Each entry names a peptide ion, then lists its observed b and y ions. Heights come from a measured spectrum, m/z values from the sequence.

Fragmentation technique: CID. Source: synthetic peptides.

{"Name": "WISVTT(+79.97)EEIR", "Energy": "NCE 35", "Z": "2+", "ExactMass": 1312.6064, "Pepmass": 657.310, "peak_list": [[288.203,11,"y2"],[300.171,26,"b2"],[364.155,2,"y5^2"],[387.203,5,"b3"],[414.679,2,"y6^2"],[417.246,7,"y3"],[464.213,2,"y7^2"],[486.271,3,"b4"],[507.729,6,"y8^2"],[546.288,10,"y4"],[564.271,4,"y9^2"],[587.319,6,"b5"],[727.302,7,"y5"],[768.333,1,"b6"],[828.350,20,"y6"],[897.375,2,"b7"],[927.418,8,"y7"],[1014.450,100,"y8"],[1026.418,4,"b8"],[1127.534,1,"y9"],[1139.502,5,"b9"]]}

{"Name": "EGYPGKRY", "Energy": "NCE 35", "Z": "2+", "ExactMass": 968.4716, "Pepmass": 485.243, "peak_list": [[182.081,3,"y1"],[187.071,6,"b2"],[310.679,56,"y5^2"],[338.182,6,"y2"],[350.135,14,"b3"],[392.211,23,"y6^2"],[394.706,32,"b7^2"],[420.722,41,"y7^2"],[447.187,2,"b4"],[466.277,5,"y3"],[523.299,14,"y4"],[620.352,100,"y5"],[783.415,2,"y6"],[788.405,3,"b7"]]}

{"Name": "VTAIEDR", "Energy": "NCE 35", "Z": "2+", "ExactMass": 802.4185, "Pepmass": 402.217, "peak_list": [[201.123,36,"b2"],[272.160,2,"b3"],[290.146,5,"y2"],[302.158,5,"y5^2"],[352.682,6,"y6^2"],[385.245,12,"b4"],[419.188,20,"y3"],[514.287,2,"b5"],[532.273,20,"y4"],[603.310,100,"y5"],[704.357,9,"y6"]]}

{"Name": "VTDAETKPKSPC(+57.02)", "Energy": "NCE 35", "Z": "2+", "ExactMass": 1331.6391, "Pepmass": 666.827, "peak_list": [[201.123,4,"b2"],[276.101,65,"y2"],[316.150,10,"b3"],[363.133,31,"y3"],[373.190,2,"b7^2"],[387.187,10,"b4"],[409.215,5,"y7^2"],[473.737,3,"y8^2"],[485.764,2,"b9^2"],[491.228,3,"y4"],[509.255,41,"y9^2"],[516.230,14,"b5"],[529.280,4,"b10^2"],[566.769,61,"y10^2"],[577.806,18,"b11^2"],[588.281,100,"y5"],[617.278,44,"b6"],[716.376,31,"y6"],[745.373,26,"b7"],[817.424,69,"y7"],[842.425,5,"b8"],[946.466,28,"y8"],[970.520,44,"b9"],[1017.503,14,"y9"],[1057.552,66,"b10"],[1132.530,16,"y10"],[1154.605,1,"b11"],[1233.578,2,"y11"]]}

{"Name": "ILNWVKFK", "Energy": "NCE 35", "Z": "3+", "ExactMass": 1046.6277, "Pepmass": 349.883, "peak_list": [[227.175,6,"b2"],[294.181,1,"y2"],[341.218,2,"b3"],[411.237,64,"y6^2"],[422.276,2,"y3"],[467.779,100,"y7^2"],[521.345,4,"y4"],[707.424,2,"y5"]]}

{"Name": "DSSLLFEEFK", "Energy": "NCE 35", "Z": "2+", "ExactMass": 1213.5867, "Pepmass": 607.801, "peak_list": [[203.066,4,"b2"],[290.098,3,"b3"],[294.181,9,"y2"],[403.182,15,"b4"],[423.224,9,"y3"],[506.771,10,"y8^2"],[516.266,51,"b5"],[552.266,29,"y4"],[663.335,17,"b6"],[699.335,100,"y5"],[792.377,9,"b7"],[812.419,74,"y6"],[921.420,8,"b8"],[925.503,17,"y7"],[1012.535,20,"y8"],[1068.488,11,"b9"]]}

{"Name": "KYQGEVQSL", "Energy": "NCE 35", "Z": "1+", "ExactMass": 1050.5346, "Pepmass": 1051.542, "peak_list": [[347.193,2,"y3"],[420.224,9,"b3"],[446.261,2,"y4"],[477.246,3,"b4"],[606.288,37,"b5"],[632.325,3,"y6"],[705.357,100,"b6"],[760.384,18,"y7"],[833.415,82,"b7"],[920.447,65,"b8"],[923.447,33,"y8"]]}

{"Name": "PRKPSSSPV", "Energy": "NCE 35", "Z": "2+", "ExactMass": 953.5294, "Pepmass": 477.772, "peak_list": [[215.139,100,"y2"],[254.161,14,"b2"],[283.674,2,"b5^2"],[302.171,10,"y3"],[370.706,16,"b7^2"],[382.256,15,"b3"],[419.233,42,"b8^2"],[566.341,1,"b5"],[573.288,13,"y6"],[653.373,6,"b6"],[701.383,7,"y7"],[740.405,56,"b7"]]}

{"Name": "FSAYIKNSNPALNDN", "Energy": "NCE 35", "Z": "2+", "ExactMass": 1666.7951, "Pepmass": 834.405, "peak_list": [[362.131,12,"y3"],[469.208,4,"b4"],[475.215,9,"y4"],[546.252,2,"y5"],[582.292,12,"b5"],[597.301,5,"b11^2"],[643.305,87,"y6"],[653.843,9,"b12^2"],[681.836,6,"y12^2"],[710.387,10,"b6"],[717.355,5,"y13^2"],[757.348,11,"y7"],[760.871,4,"y14^2"],[768.378,19,"b14^2"],[824.430,1,"b7"],[844.380,2,"y8"],[911.462,13,"b8"],[958.422,10,"y9"],[1025.505,100,"b9"],[1086.517,26,"y10"],[1122.558,4,"b10"],[1193.595,23,"b11"],[1199.601,13,"y11"],[1306.679,47,"b12"],[1362.665,3,"y12"],[1420.722,3,"b13"]]}